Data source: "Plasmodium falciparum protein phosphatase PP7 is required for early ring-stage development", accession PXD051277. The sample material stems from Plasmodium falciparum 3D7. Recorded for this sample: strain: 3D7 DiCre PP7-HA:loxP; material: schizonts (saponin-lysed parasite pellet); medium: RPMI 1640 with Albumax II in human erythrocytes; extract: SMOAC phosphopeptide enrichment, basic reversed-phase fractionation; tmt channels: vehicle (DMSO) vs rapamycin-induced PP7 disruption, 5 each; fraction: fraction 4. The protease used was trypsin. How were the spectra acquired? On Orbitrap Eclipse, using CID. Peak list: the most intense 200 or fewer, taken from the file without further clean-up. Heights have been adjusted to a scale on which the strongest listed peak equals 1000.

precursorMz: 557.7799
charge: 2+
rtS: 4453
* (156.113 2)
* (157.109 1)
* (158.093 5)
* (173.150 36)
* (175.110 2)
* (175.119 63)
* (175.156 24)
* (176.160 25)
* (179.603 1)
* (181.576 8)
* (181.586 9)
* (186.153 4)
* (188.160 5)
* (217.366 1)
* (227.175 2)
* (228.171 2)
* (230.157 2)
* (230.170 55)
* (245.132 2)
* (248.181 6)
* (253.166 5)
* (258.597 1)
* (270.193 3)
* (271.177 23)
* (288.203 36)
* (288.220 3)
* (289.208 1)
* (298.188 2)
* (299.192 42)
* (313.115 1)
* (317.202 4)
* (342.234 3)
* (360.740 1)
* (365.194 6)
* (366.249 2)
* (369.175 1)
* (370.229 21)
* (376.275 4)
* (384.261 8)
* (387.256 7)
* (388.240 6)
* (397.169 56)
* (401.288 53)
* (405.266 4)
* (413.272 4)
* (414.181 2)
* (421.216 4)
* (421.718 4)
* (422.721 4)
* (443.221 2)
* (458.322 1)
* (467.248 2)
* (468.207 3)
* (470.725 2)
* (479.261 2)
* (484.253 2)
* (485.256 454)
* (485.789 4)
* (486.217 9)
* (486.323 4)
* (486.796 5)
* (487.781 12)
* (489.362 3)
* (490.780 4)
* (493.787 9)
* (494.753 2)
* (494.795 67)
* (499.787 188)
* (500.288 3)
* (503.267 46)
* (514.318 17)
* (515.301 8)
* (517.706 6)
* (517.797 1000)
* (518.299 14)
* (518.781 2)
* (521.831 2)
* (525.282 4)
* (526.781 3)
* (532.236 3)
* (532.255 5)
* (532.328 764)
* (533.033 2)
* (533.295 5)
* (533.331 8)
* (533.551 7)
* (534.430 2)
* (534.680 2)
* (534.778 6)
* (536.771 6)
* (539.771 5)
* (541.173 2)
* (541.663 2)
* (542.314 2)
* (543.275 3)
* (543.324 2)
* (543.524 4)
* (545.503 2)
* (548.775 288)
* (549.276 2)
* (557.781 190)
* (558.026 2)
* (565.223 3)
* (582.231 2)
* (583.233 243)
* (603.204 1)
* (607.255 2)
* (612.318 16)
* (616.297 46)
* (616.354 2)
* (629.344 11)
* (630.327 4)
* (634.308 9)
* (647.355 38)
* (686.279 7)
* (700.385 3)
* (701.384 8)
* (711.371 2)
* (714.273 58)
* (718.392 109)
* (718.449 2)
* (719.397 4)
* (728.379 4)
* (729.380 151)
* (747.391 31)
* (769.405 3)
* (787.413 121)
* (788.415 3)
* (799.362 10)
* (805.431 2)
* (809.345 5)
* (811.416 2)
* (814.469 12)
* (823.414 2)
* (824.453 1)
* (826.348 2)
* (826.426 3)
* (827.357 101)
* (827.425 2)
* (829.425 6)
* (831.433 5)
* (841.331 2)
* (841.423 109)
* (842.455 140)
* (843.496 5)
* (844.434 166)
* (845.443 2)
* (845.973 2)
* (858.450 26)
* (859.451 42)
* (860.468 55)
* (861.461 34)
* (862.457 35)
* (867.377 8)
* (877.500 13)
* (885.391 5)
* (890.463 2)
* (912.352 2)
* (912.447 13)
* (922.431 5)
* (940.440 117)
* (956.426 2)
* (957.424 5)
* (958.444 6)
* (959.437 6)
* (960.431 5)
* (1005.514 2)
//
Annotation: 157.11 -> y1-H2O | 158.09 -> y1-NH3 | 175.12 -> y1 | 227.18 -> int(LI) | 230.17 -> cleaved tag | 245.13 -> int(ML) | 270.19 -> y2-H2O | 271.18 -> y2-NH3 | 288.20 -> y2 | 289.21 -> y2 13C | 369.18 -> a1 | 370.23 -> b2-H3PO4 | 384.26 -> y3-NH3 | 397.17 -> b1 | 401.29 -> y3 | 468.21 -> b2 | 485.26 -> b3-H3PO4 | 514.32 -> y4-H2O | 515.30 -> y4-NH3 | 532.33 -> y4 | 533.33 -> y4 13C | 548.78 -> prec-H2O^2+ | 549.28 -> prec-H2O^2+ 13C | 557.78 -> prec^2+ | 565.22 -> b3-H2O | 583.23 -> b3 | 616.30 -> b4-H3PO4 | 629.34 -> y5-H2O | 630.33 -> y5-NH3 | 647.36 -> y5 | 686.28 -> a4 | 700.39 -> y6-H2O | 714.27 -> b4 | 718.39 -> y6 | 719.40 -> y6 13C | 729.38 -> b5-H3PO4 | 799.36 -> a5 | 809.35 -> b5-H2O | 827.36 -> b5 | 912.45 -> a6 | 922.43 -> b6-H2O | 940.44 -> b6
Suggested sequence: (tmt)-S(ph)ADMLIR (confidence 99%)
Chemical formula: C41[13C]4H81N11[15N]O16PS | Calculated monoisotopic mass: 1113.5456 Da | Intensity explained: 53% | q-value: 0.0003 | Protein match: Metacaspase-2 (MCA2, Q8IL84) | Location: 214-220 | Neutral mass: 1113.545 Da